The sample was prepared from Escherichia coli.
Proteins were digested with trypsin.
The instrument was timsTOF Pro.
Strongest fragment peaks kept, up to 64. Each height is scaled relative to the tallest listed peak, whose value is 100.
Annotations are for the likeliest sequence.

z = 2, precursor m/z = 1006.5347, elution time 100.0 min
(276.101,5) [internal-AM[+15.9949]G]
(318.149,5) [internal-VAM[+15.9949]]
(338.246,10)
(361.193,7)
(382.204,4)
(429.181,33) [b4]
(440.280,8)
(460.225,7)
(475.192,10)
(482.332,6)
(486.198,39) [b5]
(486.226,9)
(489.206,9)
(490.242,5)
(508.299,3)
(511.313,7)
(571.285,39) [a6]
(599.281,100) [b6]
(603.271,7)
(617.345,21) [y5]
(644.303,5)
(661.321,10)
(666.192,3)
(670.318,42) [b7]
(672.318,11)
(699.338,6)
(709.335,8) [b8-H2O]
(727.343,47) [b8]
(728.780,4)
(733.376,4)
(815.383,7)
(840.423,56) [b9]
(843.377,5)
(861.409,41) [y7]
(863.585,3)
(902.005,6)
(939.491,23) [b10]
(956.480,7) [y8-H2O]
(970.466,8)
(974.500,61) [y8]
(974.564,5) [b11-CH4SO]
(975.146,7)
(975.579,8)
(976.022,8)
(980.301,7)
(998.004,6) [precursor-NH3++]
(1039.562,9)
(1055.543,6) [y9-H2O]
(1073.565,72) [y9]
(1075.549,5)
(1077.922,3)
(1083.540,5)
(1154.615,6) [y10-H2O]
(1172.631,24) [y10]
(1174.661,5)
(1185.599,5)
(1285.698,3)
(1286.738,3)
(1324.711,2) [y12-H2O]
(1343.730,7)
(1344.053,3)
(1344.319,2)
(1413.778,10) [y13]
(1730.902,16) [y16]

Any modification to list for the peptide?
Yes, specifically cyclisation to pyroglutamate on the N-terminus and oxidation on M4.

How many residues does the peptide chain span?
Its length is 19 residues.

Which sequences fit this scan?
[-17.0265]-QVAM[+15.9949]GLAGLVVIEDDEILK
Assignment confidence: 99%

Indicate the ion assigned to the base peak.
m/z 599.281 is due to b6, that is, the first 6 residues (QVAMGL), charge 1+.

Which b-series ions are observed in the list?
b4, b5, b6, b7, b8, b9 and b10.

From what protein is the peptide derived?
Multicopper oxidase CueO (cueO, Q8X947), residues 151 to 169.